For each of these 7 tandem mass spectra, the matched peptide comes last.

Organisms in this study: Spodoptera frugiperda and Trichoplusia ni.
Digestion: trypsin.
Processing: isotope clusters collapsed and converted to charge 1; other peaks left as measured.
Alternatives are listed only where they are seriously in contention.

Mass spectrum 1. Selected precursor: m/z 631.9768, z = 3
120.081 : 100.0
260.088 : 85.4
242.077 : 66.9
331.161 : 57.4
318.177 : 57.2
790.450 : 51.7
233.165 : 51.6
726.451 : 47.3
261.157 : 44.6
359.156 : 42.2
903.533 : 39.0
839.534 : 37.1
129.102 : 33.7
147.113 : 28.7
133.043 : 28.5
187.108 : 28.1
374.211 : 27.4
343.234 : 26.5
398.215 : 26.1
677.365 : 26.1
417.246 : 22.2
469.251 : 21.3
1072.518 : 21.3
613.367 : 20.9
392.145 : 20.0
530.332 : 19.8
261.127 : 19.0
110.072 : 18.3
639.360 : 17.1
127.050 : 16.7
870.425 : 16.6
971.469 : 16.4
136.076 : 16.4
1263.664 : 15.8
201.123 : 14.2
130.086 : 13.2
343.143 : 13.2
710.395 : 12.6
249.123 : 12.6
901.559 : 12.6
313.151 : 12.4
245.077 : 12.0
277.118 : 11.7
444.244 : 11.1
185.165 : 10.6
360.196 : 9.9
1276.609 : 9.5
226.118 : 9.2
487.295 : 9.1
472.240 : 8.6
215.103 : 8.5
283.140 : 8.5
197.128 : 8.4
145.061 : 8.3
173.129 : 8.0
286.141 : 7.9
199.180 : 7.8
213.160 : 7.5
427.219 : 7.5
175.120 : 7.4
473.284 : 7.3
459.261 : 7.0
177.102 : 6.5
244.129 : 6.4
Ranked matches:
- IFEDLGFTTC[Carbamidomethyl]AGIAHNK	99%
Calculated monoisotopic mass: 1892.9091 Da
Mass error: -0.3 ppm
Share of listed intensity explained: 34%
Bond coverage: 10 of 16
Matched peaks: 110.072 -> imm H; 120.081 -> imm F; 129.102 -> y1-H2O; 130.086 -> y1-NH3; 133.043 -> imm C(cam); 147.113 -> y1; 233.165 -> a2; 244.129 -> y2-NH3; 261.157 -> b2; 286.141 -> int DLG; 392.145 -> int FED; 398.215 -> y3; 469.251 -> y4; 639.360 -> y6; 710.395 -> y7; 870.425 -> y8; 971.469 -> y9; 1072.518 -> y10; 1276.609 -> y12

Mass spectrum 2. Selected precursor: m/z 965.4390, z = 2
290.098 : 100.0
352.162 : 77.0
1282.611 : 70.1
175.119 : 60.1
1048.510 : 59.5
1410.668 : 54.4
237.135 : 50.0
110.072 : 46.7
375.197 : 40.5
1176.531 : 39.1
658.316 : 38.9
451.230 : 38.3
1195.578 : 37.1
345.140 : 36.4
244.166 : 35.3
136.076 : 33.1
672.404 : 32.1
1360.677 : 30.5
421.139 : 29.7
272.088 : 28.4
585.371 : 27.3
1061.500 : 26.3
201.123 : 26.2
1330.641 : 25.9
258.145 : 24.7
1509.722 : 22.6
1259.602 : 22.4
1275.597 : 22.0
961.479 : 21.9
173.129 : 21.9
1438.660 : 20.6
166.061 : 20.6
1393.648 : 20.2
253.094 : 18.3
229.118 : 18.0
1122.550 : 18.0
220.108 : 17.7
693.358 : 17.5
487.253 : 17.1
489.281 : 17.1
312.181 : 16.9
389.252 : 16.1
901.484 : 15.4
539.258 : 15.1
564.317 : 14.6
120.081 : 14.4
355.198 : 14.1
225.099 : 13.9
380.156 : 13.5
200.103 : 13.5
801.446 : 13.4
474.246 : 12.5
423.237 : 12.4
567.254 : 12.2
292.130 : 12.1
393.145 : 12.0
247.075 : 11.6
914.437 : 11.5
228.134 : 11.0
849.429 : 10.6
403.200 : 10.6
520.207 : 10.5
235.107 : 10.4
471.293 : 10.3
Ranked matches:
- SSDMVQSFSC[Carbamidomethyl]ESPVTLR	99%
Calculated monoisotopic mass: 1928.8608 Da
Mass error: +1.4 ppm
Share of listed intensity explained: 37%
Bond coverage: 12 of 16
Matched peaks: 120.081 -> imm F; 175.119 -> y1; 272.088 -> b3-H2O; 290.098 -> b3; 389.252 -> y3; 393.145 -> a4; 421.139 -> b4; 471.293 -> y4-NH3; 520.207 -> b5; 585.371 -> y5; 672.404 -> y6; 801.446 -> y7; 961.479 -> y8; 1048.510 -> y9; 1195.578 -> y10; 1282.611 -> y11; 1393.648 -> y12-NH3; 1410.668 -> y12

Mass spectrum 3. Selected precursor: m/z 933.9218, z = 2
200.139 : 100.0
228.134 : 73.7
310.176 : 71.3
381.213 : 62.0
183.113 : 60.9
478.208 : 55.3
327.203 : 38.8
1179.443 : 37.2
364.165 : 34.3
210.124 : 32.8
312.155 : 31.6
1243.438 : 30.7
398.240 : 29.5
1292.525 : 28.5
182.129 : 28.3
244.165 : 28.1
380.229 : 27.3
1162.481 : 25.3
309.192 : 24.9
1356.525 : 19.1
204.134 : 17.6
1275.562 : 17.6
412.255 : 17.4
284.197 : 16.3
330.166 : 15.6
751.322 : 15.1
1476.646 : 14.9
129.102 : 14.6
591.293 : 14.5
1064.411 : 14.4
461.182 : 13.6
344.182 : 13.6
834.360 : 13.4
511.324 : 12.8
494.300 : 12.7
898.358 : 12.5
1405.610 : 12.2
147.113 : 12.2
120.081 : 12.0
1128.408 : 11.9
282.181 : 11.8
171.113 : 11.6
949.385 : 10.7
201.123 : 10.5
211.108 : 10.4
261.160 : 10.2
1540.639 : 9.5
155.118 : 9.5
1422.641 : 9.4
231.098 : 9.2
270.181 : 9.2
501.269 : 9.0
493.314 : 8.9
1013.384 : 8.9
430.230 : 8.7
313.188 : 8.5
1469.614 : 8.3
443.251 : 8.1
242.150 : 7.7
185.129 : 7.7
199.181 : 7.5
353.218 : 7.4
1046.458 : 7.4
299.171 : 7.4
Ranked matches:
- QVVALIDDDM[Oxidation]C[Carbamidomethyl]INC[Carbamidomethyl]GK	99%
Calculated monoisotopic mass: 1865.8322 Da
Mass error: -1.7 ppm
Share of listed intensity explained: 71%
Bond coverage: 14 of 15
Matched peaks: 129.102 -> y1-H2O; 147.113 -> y1; 171.113 -> int VA; 185.129 -> int AL; 200.139 -> a2; 204.134 -> y2; 210.124 -> b2-H2O; 211.108 -> b2-NH3; 228.134 -> b2; 270.181 -> int VVA; 284.197 -> int VAL; 309.192 -> b3-H2O; 310.176 -> b3-NH3; 327.203 -> b3; 364.165 -> y3; 380.229 -> b4-H2O; 381.213 -> b4-NH3; 398.240 -> b4; 461.182 -> y4-NH3; 478.208 -> y4; 493.314 -> b5-H2O; 494.300 -> b5-NH3; 511.324 -> b5; 591.293 -> y5; 751.322 -> y6; 834.360 -> y7-CH4SO; 898.358 -> y7; 949.385 -> y8-CH4SO; 1013.384 -> y8; 1064.411 -> y9-CH4SO; 1128.408 -> y9; 1179.443 -> y10-CH4SO; 1243.438 -> y10; 1292.525 -> y11-CH4SO; 1356.525 -> y11; 1405.610 -> y12-CH4SO; 1469.614 -> y12; 1476.646 -> y13-CH4SO; 1540.639 -> y13

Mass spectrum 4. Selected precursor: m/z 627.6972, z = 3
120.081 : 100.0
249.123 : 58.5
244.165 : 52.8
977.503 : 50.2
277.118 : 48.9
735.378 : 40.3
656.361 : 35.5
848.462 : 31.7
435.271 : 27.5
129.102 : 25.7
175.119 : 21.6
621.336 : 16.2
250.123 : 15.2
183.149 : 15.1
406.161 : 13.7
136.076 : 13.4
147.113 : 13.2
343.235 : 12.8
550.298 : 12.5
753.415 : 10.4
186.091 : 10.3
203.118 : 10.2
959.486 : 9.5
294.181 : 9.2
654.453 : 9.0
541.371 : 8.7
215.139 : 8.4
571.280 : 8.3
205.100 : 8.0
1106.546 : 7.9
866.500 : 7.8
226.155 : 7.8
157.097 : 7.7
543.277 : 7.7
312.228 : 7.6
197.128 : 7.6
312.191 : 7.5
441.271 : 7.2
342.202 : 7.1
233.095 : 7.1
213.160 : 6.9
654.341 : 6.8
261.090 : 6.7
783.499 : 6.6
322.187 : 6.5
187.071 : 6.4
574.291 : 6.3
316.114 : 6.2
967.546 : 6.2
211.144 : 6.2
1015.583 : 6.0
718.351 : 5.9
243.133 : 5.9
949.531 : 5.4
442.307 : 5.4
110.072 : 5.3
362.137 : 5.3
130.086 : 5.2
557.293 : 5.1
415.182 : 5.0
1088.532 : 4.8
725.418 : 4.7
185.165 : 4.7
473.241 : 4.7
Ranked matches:
- IKGEEVPITMEIVVVPK	99%
Calculated monoisotopic mass: 1880.0693 Da
Mass error: +0.3 ppm
Share of listed intensity explained: 31%
Bond coverage: 12 of 16
Matched peaks: 129.102 -> y1-H2O; 130.086 -> y1-NH3; 147.113 -> y1; 226.155 -> y2-H2O; 244.165 -> y2; 294.181 -> int PIT-H2O; 312.191 -> int PIT; 312.228 -> int IVV; 316.114 -> int GEE; 342.202 -> int EIV; 343.235 -> y3; 362.137 -> int TME; 415.182 -> int GEEV; 441.271 -> int EIVV; 442.307 -> y4; 473.241 -> int MEIV; 541.371 -> y5; 557.293 -> b5; 654.453 -> y6; 656.361 -> b6; 725.418 -> a7; 753.415 -> b7; 783.499 -> y7; 866.500 -> b8; 949.531 -> b9-H2O; 967.546 -> b9; 1015.583 -> y9

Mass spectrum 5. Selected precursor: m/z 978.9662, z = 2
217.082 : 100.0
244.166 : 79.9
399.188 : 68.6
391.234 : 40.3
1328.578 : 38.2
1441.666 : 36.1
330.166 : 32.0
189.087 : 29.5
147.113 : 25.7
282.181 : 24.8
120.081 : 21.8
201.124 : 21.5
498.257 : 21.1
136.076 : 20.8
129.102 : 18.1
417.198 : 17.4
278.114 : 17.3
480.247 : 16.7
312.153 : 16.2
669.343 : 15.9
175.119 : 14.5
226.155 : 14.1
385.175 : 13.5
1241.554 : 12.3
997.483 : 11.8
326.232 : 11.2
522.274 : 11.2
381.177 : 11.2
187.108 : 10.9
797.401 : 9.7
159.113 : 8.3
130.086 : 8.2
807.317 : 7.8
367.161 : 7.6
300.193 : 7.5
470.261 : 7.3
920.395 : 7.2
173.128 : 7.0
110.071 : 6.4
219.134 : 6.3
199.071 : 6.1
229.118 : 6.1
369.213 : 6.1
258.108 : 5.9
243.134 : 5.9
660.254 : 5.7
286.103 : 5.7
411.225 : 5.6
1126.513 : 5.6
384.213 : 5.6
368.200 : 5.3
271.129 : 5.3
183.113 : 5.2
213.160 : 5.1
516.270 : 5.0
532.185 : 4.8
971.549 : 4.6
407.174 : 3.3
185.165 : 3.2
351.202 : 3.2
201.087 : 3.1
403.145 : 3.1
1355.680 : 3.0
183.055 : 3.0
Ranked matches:
- SELSVLSDEAEQFMFPK	99%
Calculated monoisotopic mass: 1955.9186 Da
Mass error: -0.4 ppm
Share of listed intensity explained: 78%
Bond coverage: 13 of 16
Matched peaks: 120.081 -> imm F; 129.102 -> y1-H2O; 130.086 -> y1-NH3; 147.113 -> y1; 159.113 -> int SV-CO; 173.128 -> int LS-CO; 183.113 -> int LS-H2O; 185.165 -> int VL-CO; 187.108 -> int SV; 189.087 -> a2; 199.071 -> b2-H2O; 201.087 -> int EA; 201.124 -> int LS; 213.160 -> int VL; 217.082 -> b2; 226.155 -> y2-H2O; 243.134 -> int EL; 244.166 -> y2; 258.108 -> int EQ; 282.181 -> int LSV-H2O; 300.193 -> int LSV; 312.153 -> b3-H2O; 330.166 -> b3; 391.234 -> y3; 399.188 -> b4-H2O; 403.145 -> int SDEA; 407.174 -> int QFM; 417.198 -> b4; 498.257 -> b5-H2O; 516.270 -> b5; 522.274 -> y4; 669.343 -> y5; 797.401 -> y6; 997.483 -> y8; 1241.554 -> y10; 1328.578 -> y11; 1441.666 -> y12

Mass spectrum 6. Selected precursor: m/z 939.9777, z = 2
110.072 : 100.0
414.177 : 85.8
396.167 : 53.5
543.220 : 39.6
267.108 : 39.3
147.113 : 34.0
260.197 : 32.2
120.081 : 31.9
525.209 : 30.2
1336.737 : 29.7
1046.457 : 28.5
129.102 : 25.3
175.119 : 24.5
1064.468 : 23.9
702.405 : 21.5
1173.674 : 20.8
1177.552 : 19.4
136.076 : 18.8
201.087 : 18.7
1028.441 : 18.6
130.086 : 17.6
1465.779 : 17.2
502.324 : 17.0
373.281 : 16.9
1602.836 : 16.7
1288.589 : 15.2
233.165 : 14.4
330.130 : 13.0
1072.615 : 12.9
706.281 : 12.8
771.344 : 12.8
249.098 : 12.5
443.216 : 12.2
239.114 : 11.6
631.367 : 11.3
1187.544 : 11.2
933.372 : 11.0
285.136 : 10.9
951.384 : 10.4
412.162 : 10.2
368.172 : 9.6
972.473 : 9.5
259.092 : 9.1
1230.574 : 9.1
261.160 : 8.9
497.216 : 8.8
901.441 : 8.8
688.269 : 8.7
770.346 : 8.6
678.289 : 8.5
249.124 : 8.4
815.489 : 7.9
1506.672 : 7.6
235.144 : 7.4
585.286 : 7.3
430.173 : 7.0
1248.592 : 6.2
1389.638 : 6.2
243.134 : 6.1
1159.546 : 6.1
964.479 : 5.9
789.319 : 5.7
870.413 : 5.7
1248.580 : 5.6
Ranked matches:
- EFHEYTGSLIAEELLK	99%
Calculated monoisotopic mass: 1877.9411 Da
Mass error: -0.1 ppm
Share of listed intensity explained: 82%
Bond coverage: 12 of 15
Matched peaks: 110.072 -> imm H; 120.081 -> imm F; 129.102 -> y1-H2O; 130.086 -> y1-NH3; 136.076 -> imm Y; 147.113 -> y1; 201.087 -> int AE; 239.114 -> int HE-CO; 243.134 -> int EL; 249.098 -> int HE-H2O; 249.124 -> a2; 259.092 -> int EE; 260.197 -> y2; 267.108 -> int HE; 285.136 -> int FH; 330.130 -> int AEE; 373.281 -> y3; 396.167 -> b3-H2O; 412.162 -> int HEY-H2O; 414.177 -> b3; 430.173 -> int HEY; 443.216 -> int IAEE; 502.324 -> y4; 525.209 -> b4-H2O; 543.220 -> b4; 631.367 -> y5; 678.289 -> a5; 688.269 -> b5-H2O; 702.405 -> y6; 706.281 -> b5; 789.319 -> b6-H2O; 815.489 -> y7; 933.372 -> b8-H2O; 951.384 -> b8; 1046.457 -> b9-H2O; 1064.468 -> b9; 1159.546 -> b10-H2O; 1173.674 -> y11; 1177.552 -> b10; 1230.574 -> b11-H2O; 1248.592 -> b11; 1336.737 -> y12; 1465.779 -> y13; 1506.672 -> b13; 1602.836 -> y14

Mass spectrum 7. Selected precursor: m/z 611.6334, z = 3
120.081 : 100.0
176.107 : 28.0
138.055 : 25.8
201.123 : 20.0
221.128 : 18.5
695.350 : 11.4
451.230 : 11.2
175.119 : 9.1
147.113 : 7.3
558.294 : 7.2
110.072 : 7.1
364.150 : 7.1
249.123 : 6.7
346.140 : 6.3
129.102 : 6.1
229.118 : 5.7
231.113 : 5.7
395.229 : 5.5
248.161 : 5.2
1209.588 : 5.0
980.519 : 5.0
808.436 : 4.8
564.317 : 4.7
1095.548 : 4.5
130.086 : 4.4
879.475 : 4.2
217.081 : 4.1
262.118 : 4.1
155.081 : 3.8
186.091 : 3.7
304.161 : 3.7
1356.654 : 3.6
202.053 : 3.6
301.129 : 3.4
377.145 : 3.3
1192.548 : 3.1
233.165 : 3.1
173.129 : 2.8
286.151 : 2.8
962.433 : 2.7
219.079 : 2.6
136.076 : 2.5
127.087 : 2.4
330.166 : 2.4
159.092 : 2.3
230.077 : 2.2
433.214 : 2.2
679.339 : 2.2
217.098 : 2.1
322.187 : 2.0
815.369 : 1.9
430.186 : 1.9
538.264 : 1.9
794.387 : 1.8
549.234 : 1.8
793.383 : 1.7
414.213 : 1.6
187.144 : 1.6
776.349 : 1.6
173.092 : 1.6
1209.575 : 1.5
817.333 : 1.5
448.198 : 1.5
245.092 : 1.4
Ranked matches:
- FTDIFNDTAIHYFTK	99%
Calculated monoisotopic mass: 1831.8781 Da
Mass error: +0.1 ppm
Share of listed intensity explained: 67%
Bond coverage: 13 of 14
Species: Spodoptera frugiperda
Matched peaks: 110.072 -> imm H; 120.081 -> imm F; 129.102 -> y1-H2O; 130.086 -> y1-NH3; 136.076 -> imm Y; 147.113 -> y1; 155.081 -> int TA-H2O; 173.092 -> int TA; 201.123 -> int DI-CO; 217.081 -> int TD; 221.128 -> a2; 229.118 -> int DI; 230.077 -> int ND; 231.113 -> b2-H2O; 248.161 -> y2; 249.123 -> b2; 262.118 -> int FN; 301.129 -> int HY; 322.187 -> int AIH; 330.166 -> int TDI; 346.140 -> b3-H2O; 364.150 -> b3; 377.145 -> int FND; 395.229 -> y3; 414.213 -> int IHY; 448.198 -> int HYF; 558.294 -> y4; 695.350 -> y5; 808.436 -> y6; 879.475 -> y7; 980.519 -> y8; 1095.548 -> y9; 1209.588 -> y10; 1356.654 -> y11